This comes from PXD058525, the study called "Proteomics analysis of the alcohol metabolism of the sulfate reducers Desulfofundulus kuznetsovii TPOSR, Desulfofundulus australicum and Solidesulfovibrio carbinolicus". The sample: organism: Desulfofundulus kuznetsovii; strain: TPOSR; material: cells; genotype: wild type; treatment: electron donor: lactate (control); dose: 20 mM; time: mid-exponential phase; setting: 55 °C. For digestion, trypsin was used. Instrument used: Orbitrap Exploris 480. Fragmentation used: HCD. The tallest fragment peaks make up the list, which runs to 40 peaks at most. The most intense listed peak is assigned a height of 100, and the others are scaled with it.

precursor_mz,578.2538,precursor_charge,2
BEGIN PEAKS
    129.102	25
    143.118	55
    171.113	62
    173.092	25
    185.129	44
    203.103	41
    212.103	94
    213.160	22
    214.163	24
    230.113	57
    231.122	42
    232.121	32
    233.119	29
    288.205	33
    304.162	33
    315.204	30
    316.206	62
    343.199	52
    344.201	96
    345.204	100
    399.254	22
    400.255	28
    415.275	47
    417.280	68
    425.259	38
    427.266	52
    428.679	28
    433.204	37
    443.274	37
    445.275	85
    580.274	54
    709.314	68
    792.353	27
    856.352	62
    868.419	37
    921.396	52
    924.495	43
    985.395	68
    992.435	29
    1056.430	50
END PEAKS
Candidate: VAEM(+15.99)EFEER (0.99)
Mods: oxidation on M4; Calculated mass: 1154.4914 Da; Precursor mass error: +1.4 ppm; Explained intensity: 33%; Bond coverage: 7 of 8; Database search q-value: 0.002; Observed mass: 1154.493 Da; Cleavage: one end was not made by the enzyme; Stretches of unproven order: E8-R9
Matched peaks: 304.162 y_2+ | 433.204 y_3+ | 580.274 y_4+ | 709.314 y_5+ | 856.352 y_6+ | 428.679 y_6++ | 985.395 y_7+ | 1056.430 y_8+ | 171.113 b_2+ | 792.353 y_6-CH4SO+ | 921.396 y_7-CH4SO+ | 992.435 y_8-CH4SO+ | 143.118 a_2+